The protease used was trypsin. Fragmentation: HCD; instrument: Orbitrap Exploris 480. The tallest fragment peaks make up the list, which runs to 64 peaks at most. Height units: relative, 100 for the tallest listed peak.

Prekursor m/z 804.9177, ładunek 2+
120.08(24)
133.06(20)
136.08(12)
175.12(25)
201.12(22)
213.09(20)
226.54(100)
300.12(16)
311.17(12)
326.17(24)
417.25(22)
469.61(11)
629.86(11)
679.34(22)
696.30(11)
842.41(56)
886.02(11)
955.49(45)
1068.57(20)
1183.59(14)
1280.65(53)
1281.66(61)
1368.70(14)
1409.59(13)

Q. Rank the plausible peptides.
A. AGLSPDLIYFDIER
Estimated confidence: 99%

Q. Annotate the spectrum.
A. 120.08 [Imm-F]; 136.08 [Imm-Y]; 175.12 [y1]; 201.12 [internal-LS]; 213.09 [internal-PD]; 300.12 [internal-SPD]; 311.17 [b4-H2O]; 326.17 [internal-PDL]; 417.25 [y3]; 679.34 [y5]; 842.41 [y6]; 955.49 [y7]; 1068.57 [y8]; 1183.59 [y9]; 1280.65 [y10]; 1281.66 [y10 isotope]